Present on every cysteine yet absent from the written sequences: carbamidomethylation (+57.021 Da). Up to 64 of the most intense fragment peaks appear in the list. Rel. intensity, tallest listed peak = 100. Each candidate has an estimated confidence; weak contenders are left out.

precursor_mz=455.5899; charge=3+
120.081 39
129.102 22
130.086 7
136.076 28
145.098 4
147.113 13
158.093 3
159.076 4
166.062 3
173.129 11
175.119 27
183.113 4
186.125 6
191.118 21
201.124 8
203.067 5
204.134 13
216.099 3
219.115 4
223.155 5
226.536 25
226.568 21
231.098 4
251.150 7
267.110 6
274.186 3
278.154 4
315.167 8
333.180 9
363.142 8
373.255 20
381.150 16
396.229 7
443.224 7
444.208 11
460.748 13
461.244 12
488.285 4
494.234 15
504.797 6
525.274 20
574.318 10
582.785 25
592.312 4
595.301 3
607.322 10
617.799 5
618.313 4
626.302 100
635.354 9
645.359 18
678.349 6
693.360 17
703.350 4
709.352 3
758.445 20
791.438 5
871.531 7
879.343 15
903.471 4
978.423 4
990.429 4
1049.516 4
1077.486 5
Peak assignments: y1-18 (129.10), y7 (758.45), y6 (645.36), int(NEH) (381.15), b4 (494.23), y2 (204.13), y1 (147.11), y4 (461.24), y4-17 (444.21), y5 (574.32), b5 (607.32), y3 (333.18), y3-18 (315.17), int(NEH-18) (363.14), y1-17 (130.09), y4-18 (443.22), y8 (871.53), b7(2+) (396.23), y2-18 (186.13), y9(2+) (504.80), b7 (791.44)
Candidate peptides:
- INEHIIALQEGK 99%
Modified residues: none | Formula: C60H101N17O19 | Theoretical neutral mass: 1363.7460 Da | Precursor error: +1.4 ppm | Share of listed intensity explained: 31% | Cleavages seen: 9 of 11 | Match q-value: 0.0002 | Residues the ladder does not order: I1-E3

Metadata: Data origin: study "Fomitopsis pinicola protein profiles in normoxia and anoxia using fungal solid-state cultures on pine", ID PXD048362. The sample was prepared from Fomitopsis pinicola. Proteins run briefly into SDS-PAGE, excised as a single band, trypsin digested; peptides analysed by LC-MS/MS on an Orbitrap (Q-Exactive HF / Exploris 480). The protease used was trypsin. The peptides were measured on Orbitrap Exploris 480.